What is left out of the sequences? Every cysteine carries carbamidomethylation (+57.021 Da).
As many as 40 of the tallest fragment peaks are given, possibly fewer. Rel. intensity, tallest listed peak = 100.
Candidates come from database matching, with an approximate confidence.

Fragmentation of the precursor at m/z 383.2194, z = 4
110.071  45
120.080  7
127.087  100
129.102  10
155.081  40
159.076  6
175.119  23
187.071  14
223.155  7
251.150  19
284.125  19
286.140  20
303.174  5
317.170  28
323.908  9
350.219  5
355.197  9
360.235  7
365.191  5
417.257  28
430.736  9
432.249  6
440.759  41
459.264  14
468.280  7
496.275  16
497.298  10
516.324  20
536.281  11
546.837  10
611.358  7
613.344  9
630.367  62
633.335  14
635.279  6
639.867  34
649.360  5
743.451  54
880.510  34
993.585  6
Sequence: GPPGEVIHLNVGGKR (firm)
Modified residues: none
Calculated monoisotopic mass: 1528.8474 Da
Error: +0.7 ppm
Bond coverage: 12 of 14
Marked peaks:
110.071  45 immonium H
120.080  7 ?
127.087  100 a2+
129.102  10 ?
155.081  40 b2+
159.076  6 int(GE-CO)
175.119  23 y1+
187.071  14 int(GE)
223.155  7 int(IH-CO)
251.150  19 int(IH)
284.125  19 int(PGE)
286.140  20 int(GEV)
303.174  5 ?
317.170  28 ?
323.908  9 ?
350.219  5 int(VIH)
355.197  9 ?
360.235  7 y3+
365.191  5 int(HLN)
417.257  28 y4+
430.736  9 ?
432.249  6 y8-NH3++
440.759  41 y8++
459.264  14 y13+++
468.280  7 ?
496.275  16 int(PGEVI)
497.298  10 y9++
516.324  20 y5+
536.281  11 ?
546.837  10 y10++
611.358  7 y11++
613.344  9 y6-NH3+
630.367  62 y6+
633.335  14 int(PGEVIH)
635.279  6 ?
639.867  34 y12++
649.360  5 ?
743.451  54 y7+
880.510  34 y8+
993.585  6 y9+

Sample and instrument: Fragmentation method: HCD. The sample consists of synthetic peptides.